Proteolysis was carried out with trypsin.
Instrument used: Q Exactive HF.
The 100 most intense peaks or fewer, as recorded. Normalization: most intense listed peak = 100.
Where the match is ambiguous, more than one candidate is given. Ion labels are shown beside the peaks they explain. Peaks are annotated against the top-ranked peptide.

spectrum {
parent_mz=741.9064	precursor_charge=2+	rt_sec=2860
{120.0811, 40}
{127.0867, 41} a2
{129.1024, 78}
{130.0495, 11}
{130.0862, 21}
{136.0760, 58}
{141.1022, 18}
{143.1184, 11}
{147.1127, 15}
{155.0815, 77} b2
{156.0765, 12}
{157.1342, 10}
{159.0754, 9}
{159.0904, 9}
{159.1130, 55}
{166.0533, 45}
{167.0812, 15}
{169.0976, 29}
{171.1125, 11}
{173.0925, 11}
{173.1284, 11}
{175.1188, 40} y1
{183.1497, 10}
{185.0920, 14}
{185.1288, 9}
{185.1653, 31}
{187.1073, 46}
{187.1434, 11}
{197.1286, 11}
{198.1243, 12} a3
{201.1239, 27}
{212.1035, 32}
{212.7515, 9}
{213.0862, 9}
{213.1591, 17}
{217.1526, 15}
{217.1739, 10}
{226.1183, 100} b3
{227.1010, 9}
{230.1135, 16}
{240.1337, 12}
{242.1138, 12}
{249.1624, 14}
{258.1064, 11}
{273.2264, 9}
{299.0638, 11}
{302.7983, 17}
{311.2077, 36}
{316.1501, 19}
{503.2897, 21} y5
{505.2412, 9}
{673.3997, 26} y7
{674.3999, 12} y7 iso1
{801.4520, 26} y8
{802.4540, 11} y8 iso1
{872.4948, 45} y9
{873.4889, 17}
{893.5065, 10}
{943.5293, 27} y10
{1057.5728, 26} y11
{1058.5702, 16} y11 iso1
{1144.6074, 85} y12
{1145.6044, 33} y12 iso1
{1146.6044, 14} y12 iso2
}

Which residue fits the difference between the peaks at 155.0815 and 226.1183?
Subtraction gives 71.0368, which matches the residue mass of alanine (A) (71.0371).

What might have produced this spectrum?
GPAISNAAQGLGSALR
Confidence in the match: secure

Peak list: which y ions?
y1, y5, y7, y8, y9, y10, y11 and y12.

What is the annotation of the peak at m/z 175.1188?
That's y1 at m/z 175.1188, in other words the last residue (R), charge 1+.